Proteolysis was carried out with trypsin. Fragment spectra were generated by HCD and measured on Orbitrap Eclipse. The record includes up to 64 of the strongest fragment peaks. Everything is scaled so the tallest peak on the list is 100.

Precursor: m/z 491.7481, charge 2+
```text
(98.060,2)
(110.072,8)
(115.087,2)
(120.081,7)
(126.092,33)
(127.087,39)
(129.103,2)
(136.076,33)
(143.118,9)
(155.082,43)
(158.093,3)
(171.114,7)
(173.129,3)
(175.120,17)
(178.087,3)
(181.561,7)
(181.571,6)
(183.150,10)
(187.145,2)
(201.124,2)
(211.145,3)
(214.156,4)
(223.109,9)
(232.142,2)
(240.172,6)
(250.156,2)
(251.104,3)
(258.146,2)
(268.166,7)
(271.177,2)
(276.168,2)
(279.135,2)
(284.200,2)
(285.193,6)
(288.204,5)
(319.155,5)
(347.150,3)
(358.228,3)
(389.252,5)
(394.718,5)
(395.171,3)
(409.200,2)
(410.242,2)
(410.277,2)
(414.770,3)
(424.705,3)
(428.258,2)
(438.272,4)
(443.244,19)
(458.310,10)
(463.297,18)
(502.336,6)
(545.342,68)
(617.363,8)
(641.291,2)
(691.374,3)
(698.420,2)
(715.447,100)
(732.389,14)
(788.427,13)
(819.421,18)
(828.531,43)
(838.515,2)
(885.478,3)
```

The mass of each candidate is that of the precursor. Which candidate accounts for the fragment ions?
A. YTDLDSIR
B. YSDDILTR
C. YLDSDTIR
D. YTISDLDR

YSDDILTR, candidate B.

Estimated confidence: high
Fragment matches: y1 (175.120), y2 (276.168), y3 (389.252), y4 (502.336), y5 (617.363), y6 (732.389), y7 (819.421), b2 (251.104), y1-NH3 (158.093), a2 (223.109), immonium Y (136.076)